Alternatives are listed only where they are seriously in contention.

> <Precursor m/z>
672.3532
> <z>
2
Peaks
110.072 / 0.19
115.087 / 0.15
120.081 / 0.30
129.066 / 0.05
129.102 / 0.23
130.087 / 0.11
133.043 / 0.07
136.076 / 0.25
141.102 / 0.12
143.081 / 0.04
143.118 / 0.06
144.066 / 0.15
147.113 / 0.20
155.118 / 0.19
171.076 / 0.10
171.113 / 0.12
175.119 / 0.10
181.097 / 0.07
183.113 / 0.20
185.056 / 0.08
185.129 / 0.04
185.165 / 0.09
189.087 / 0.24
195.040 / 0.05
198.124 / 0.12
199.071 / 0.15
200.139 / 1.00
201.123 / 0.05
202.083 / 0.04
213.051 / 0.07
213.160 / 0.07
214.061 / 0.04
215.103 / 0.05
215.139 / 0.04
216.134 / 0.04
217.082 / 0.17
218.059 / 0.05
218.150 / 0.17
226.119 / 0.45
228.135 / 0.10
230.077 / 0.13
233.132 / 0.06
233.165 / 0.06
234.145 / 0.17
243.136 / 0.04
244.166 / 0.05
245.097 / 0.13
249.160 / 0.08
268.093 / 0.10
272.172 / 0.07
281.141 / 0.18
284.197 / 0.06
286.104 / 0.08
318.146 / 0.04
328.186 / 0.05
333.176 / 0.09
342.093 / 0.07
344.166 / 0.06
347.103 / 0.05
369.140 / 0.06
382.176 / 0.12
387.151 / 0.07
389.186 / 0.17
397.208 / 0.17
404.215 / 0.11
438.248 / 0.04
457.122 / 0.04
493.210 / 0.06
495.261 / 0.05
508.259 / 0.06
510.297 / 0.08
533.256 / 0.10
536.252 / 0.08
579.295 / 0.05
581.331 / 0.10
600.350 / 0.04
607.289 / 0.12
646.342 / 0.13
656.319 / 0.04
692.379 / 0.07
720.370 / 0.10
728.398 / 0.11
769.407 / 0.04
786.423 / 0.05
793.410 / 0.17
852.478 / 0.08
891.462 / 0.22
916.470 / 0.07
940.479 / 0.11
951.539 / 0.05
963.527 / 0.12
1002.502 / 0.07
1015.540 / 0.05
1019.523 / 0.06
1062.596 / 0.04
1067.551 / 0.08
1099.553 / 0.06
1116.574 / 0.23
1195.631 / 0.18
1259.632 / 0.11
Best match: NIPQYFALYSK, confident, 99%
Precursor error: -0.2 ppm
Matched intensity: 36%
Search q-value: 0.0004
Protein: Uncharacterized protein LOC118269049 isoform X1 (LOC118269049, A0A9R0EKA5)
Species: Spodoptera frugiperda
Measured neutral mass: 1342.692 Da
Order not shown by the fragments: N1-I2
Ions assigned: {"a2": 200.139, "imm. F": 120.081, "imm. Y": 136.076, "y1-H2O": 129.102, "y9": 1116.574, "y7": 891.462, "y1": 147.113, "y2": 234.145, "y3": 397.208, "internal YFA": 382.176, "internal PQYFA": 607.289, "y6": 728.398, "y1-NH3": 130.087, "y5": 581.331, "b2": 228.135, "internal PQYFAL": 720.370, "y4": 510.297, "internal PQYF": 536.252, "y8-NH3": 1002.502, "y9-NH3": 1099.553, "y8": 1019.523, "internal YFAL": 495.261, "y2-H2O": 216.134}

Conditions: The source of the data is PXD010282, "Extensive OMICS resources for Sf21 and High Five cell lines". The study covers Spodoptera frugiperda and Trichoplusia ni. Sample conditions: strain: Sf21; material: cells; extract: tryptic peptides, high pH reversed-phase prefractionated; method: MaxQuant Andromeda peak list, HCD FTMS. The digesting enzyme was trypsin. Where isotope peaks gave a fragment's charge, it was converted to its singly charged m/z.